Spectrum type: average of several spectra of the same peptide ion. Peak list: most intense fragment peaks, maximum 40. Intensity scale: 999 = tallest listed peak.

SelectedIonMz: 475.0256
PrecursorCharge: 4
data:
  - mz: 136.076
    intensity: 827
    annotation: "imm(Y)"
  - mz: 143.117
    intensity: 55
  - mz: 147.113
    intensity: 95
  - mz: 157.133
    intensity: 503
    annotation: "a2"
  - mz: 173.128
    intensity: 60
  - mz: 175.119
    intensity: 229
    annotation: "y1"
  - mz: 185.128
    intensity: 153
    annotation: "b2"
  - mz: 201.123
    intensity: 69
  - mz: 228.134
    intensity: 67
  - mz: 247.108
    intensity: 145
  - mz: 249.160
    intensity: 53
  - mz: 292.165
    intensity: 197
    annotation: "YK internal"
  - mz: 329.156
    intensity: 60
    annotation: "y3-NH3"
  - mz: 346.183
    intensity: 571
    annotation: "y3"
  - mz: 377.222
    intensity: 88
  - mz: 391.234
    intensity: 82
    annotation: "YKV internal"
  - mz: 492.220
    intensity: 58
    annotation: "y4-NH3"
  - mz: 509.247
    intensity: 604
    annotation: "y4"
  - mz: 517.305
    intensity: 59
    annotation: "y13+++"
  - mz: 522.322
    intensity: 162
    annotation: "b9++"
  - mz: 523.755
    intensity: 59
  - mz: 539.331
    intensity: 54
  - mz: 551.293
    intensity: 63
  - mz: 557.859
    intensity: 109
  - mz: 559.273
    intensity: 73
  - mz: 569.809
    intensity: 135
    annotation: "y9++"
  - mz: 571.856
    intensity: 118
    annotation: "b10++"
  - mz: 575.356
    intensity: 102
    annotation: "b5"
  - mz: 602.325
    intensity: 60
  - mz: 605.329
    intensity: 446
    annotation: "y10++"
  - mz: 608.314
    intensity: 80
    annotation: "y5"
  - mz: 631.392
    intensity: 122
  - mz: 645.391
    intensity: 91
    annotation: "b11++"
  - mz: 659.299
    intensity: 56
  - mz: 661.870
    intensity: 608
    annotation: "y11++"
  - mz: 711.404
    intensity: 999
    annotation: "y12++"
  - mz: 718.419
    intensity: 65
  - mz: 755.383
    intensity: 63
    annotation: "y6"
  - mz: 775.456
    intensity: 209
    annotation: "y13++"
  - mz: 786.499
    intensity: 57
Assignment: ALYKVLAQRVFVYGNR
Confidence: confident
Elemental formula: C89H141N25O21
Explained intensity: 82%
Cleavages seen: 12 of 15
Organism: Escherichia coli
Residues whose order the peaks leave open: A1-L2, Q8-R9, G14-N15

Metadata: Sample source (organism): Escherichia coli. Fragmented by HCD.